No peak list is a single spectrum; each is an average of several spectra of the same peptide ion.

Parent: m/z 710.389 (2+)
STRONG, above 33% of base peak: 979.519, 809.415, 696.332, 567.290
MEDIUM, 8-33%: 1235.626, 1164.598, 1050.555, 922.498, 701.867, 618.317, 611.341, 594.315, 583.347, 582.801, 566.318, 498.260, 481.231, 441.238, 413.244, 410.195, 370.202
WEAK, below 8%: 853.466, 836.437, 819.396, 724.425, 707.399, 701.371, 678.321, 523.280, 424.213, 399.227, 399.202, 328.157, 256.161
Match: ALANAGLIEPASHR
How sure: 0.99
Theoretical neutral mass: 1418.7630 Da; Intensity explained: 94%; Residues whose order the peaks leave open: A1-L2, P10-A11, S12-R14
What each peak is: 256.161 (b3), 370.202 (b4), 399.202 (y3), 413.244 (a5), 424.213 (b5-NH3), 441.238 (b5), 481.231 (b6-NH3), 498.260 (b6), 567.290 (y5), 582.801 (y11++), 583.347 (a7), 594.315 (b7-NH3), 611.341 (b7), 618.317 (y12++), 678.321 (y6-H2O), 696.332 (y6), 701.371 (precursor-H2O++), 701.867 (precursor-NH3++), 707.399 (b8-NH3), 724.425 (b8), 809.415 (y7), 836.437 (b9-NH3), 853.466 (b9), 922.498 (y8), 979.519 (y9), 1050.555 (y10), 1164.598 (y11), 1235.626 (y12)

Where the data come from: The sample is from Zea mays. Precursors were fragmented using CID.